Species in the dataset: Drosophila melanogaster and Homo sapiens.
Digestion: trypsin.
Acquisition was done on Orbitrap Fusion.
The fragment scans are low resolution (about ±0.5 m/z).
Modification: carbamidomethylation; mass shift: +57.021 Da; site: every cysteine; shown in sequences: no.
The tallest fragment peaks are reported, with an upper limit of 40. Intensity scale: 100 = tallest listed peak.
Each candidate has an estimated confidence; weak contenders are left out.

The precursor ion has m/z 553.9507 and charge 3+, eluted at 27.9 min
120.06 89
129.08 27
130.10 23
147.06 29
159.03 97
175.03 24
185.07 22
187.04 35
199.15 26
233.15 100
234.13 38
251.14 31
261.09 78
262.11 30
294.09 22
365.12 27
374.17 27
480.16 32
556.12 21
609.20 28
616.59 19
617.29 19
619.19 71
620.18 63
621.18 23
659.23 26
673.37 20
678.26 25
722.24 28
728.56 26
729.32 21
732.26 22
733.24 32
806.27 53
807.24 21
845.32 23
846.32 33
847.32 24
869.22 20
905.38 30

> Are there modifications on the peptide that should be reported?
Yes, the peptide bears oxidation on M8.

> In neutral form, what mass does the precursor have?
1658.830 Da, where the mass equals 3 times (m/z − 1.00728).

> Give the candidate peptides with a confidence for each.
DAQLHIIM[Oxidation]IEDAFK (firm, 99%)

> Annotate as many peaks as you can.
159.03 a2
120.06 Imm-F
187.04 b2
480.16 y4
147.06 y1
722.24 y6
609.20 y5
129.08 y1-H2O
365.12 y3
728.56 y12-H2O^2+
678.26 b6
294.09 y2
673.37 y11^2+
869.22 y7
616.59 y10^2+